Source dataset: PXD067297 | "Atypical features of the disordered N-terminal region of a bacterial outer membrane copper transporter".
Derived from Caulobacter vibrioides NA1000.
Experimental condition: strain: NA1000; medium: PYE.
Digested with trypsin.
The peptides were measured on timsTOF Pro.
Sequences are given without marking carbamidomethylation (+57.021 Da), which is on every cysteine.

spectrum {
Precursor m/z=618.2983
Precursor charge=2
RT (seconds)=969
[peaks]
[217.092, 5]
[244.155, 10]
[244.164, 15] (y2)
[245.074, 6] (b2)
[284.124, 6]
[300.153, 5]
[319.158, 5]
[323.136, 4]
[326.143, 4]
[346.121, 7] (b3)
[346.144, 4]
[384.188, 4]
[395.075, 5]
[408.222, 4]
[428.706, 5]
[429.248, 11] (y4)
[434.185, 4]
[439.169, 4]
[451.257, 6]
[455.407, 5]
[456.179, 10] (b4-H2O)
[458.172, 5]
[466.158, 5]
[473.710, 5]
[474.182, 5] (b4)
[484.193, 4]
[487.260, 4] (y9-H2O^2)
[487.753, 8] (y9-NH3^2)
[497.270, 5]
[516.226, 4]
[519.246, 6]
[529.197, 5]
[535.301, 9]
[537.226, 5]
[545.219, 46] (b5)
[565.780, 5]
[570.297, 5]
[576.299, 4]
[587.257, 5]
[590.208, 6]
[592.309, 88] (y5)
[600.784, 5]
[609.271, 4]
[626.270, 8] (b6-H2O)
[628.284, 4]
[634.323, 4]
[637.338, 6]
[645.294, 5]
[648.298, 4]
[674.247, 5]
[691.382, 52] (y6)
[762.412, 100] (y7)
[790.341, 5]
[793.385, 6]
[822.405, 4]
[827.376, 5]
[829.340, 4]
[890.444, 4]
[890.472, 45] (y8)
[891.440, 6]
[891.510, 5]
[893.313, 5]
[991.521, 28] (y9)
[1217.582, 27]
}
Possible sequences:
  DETQAVYGQPK - 99%
Elemental formula: C53H82N14O20; Share of listed intensity explained: 62%; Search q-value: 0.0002; Protein match: Zn finger TFIIB-family transcription factor (CCNA_02595, A0A0H3CCI4); Protein positions: 48-58; Species: Caulobacter vibrioides